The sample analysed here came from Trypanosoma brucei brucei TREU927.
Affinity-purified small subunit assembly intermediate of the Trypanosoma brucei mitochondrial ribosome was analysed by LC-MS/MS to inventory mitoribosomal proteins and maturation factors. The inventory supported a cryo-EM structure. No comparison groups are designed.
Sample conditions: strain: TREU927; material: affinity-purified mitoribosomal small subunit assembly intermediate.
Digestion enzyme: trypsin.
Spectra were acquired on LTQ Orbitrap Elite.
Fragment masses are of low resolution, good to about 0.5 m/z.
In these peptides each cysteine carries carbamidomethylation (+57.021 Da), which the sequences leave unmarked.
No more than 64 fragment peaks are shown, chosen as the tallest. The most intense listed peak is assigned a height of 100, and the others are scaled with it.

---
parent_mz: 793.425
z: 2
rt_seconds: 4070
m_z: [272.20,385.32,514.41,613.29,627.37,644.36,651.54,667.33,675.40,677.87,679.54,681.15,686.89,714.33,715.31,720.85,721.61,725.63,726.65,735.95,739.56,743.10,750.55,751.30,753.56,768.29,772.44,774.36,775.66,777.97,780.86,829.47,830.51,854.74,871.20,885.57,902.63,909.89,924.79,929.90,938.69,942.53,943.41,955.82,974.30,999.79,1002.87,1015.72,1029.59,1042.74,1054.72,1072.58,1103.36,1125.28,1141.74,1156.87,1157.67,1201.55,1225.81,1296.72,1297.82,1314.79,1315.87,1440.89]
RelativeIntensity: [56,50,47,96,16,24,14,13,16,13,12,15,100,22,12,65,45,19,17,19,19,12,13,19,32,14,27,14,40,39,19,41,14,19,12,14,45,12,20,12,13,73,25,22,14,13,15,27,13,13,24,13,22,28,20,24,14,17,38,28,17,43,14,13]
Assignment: STLQDVLDTVELPR, firm
PTMs: none
Formula: C68H116N18O25
Monoisotopic mass: 1584.8359 Da
Backbone bonds with an ion: 7 of 13
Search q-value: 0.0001
Stretches of unproven order: S1-V6, P13-R14
Peaks accounted for: 272.20 -> y2 | 385.32 -> y3 | 514.41 -> y4 | 613.29 -> y5 | 714.33 -> y6 | 829.47 -> y7 | 942.53 -> y8 | 644.36 -> b6 | 1072.58 -> b10 | 1201.55 -> b11 | 1314.79 -> b12 | 627.37 -> b6-NH3 | 1296.72 -> b12-H2O | 715.31 -> y6 isotope | 830.51 -> y7 isotope | 943.41 -> y8 isotope | 1297.82 -> b12-H2O isotope | 1315.87 -> b12 isotope